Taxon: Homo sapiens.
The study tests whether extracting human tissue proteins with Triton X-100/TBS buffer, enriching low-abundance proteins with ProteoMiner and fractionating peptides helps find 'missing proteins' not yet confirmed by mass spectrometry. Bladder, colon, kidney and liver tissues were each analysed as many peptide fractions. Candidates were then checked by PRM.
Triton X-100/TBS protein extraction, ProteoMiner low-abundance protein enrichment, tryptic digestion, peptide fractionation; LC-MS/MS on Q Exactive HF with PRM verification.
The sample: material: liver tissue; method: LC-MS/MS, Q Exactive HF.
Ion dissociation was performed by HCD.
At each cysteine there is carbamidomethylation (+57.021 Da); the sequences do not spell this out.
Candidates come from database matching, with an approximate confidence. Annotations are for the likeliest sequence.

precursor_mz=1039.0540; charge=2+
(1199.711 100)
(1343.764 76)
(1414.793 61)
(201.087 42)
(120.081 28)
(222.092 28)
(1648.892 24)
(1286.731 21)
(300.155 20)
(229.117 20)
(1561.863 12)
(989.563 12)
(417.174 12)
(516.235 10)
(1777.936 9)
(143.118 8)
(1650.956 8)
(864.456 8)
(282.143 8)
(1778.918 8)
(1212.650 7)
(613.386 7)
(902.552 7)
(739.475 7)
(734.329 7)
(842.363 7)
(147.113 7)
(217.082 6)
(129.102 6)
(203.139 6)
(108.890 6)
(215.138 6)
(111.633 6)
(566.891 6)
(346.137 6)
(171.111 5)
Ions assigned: 203.139: y2 +AL, 739.475: y7, 902.552: y8 +Y, 989.563: y9 +S, 1199.711: y11 +PL, 1286.731: y12 +S, 1343.764: y13 +G, 1414.793: y14 +A, 1561.863: y15 +F, 1648.892: y16 +S, 1777.936: y17 +E, 201.087: b2 +EA, 300.155: b3 +V, 516.235: b5 +ES, 734.329: b7 +FA, 282.143: b3-H2O, 143.118: internal AV-CO, 171.111: internal AV, 217.082: internal ES, 229.117: internal VE, 120.081: F immonium
Sequences that fit: {"EAVESFAGSPLSYRPVAIAL": "99%"}
Theoretical neutral mass: 2076.0892 Da
Error: +2.1 ppm
Intensity explained: 80%
Backbone bonds with an ion: 12 of 19
Order not shown by the fragments: E1-A2, P10-L11, R14-I18, A19-L20